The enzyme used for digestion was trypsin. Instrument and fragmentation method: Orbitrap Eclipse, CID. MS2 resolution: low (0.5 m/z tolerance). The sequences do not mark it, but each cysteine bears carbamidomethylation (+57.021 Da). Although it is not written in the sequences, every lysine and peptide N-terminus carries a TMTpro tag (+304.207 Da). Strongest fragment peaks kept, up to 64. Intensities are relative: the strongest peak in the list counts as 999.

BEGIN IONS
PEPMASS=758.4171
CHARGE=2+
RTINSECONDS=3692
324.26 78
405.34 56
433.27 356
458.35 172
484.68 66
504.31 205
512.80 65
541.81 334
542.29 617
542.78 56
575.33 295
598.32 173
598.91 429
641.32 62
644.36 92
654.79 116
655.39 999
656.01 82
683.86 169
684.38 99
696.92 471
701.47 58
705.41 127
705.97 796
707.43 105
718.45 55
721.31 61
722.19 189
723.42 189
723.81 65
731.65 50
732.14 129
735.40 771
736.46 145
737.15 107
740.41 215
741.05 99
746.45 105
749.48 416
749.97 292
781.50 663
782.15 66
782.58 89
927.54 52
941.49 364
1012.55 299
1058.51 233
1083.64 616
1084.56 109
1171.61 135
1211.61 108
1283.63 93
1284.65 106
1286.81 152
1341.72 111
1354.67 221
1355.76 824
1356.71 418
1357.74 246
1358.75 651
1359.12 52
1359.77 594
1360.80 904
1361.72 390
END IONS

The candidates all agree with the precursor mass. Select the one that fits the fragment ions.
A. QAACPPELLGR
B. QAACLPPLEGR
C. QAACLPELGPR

QAACPPELLGR, candidate A.

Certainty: 99%
Ion assignments: a1 = 405.34 | b1 = 433.27 | y4 = 458.35 | b2 = 504.31 | y10(2+) = 542.29 | b3 = 575.33 | y6 = 684.38 | a4 = 707.43 | b4-NH3 = 718.45 | b4 = 735.40 | b4 iso1 = 736.46 | prec-H2O(2+) = 749.48 | y7 = 781.50 | y8 = 941.49 | y9 = 1012.55 | b7 = 1058.51 | y10 = 1083.64 | y10 iso1 = 1084.56 | b8 = 1171.61 | b9 = 1284.65 | b10 = 1341.72